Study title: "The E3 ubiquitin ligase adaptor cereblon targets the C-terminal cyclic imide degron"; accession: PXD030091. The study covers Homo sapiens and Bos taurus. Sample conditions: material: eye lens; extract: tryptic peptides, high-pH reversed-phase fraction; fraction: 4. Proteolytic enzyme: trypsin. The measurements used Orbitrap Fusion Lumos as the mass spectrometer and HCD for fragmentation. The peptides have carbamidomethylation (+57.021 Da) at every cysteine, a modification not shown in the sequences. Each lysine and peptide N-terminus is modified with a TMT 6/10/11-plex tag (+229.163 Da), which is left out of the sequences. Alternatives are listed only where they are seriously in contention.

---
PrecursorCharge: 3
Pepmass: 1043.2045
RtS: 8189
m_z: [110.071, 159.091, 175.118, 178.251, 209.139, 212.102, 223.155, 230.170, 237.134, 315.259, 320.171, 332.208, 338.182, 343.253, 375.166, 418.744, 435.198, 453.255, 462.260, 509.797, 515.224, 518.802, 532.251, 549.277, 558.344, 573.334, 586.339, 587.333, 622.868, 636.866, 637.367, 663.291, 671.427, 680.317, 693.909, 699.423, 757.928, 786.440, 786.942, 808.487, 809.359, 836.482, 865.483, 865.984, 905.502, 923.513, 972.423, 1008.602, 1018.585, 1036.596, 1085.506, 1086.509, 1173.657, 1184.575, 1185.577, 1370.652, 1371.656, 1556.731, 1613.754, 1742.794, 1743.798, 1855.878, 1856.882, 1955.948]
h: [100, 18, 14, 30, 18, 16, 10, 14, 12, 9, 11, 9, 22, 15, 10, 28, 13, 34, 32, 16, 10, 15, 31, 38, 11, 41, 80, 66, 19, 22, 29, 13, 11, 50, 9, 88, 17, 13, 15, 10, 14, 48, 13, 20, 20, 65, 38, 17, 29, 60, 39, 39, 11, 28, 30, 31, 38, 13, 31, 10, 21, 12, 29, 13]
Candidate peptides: {"LNELHSLHVLEGWWVLYEMPNYR": "very high"}
Modifications: only the fixed ones; Theoretical neutral mass: 3126.5952 Da; Matched intensity: 88%; Cleavages seen: 20 of 22; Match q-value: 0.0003; From protein: Crystallin, gamma A (CRYGA, A0A452DIQ3); Species: Bos taurus; Neutral mass: 3126.592 Da
Assigned peaks: 175.12 (y(1)), 338.18 (y(2)), 549.28 (y(4)), 680.32 (y(5)), 809.36 (y(6)), 972.42 (y(7)), 1085.51 (y(8)), 1184.58 (y(9)), 1370.65 (y(10)), 1556.73 (y(11)), 1613.75 (y(12)), 1742.79 (y(13)), 1855.88 (y(14)), 343.25 (b(1)), 586.34 (b(3)), 699.42 (b(4)), 836.48 (b(5)), 418.74 (b(5)++), 923.51 (b(6)), 462.26 (b(6)++), 1036.60 (b(7)), 518.80 (b(7)++), 1173.66 (b(8)), 587.33 (b(8)++), 636.87 (b(9)++), 757.93 (b(11)++), 786.44 (b(12)++), 320.17 (y(2)-H2O), 435.20 (y(3)-NH3), 532.25 (y(4)-NH3), 663.29 (y(5)-NH3), 905.50 (b(6)-H2O), 453.26 (b(6)-H2O++), 1018.59 (b(7)-H2O), 509.80 (b(7)-H2O++), 315.26 (a(1)), 558.34 (a(3)), 671.43 (a(4)), 808.49 (a(5)), 1008.60 (a(7)), 209.14 (int HV-CO), 212.10 (int PN), 237.13 (int HV), 375.17 (int PNY), 110.07 (imm H), 159.09 (imm W), 230.17 (intact tag), 637.37 (b(9)++ isotope), 786.94 (b(12)++ isotope), 1086.51 (y(8) isotope), 1185.58 (y(9) isotope), 1371.66 (y(10) isotope), 1743.80 (y(13) isotope)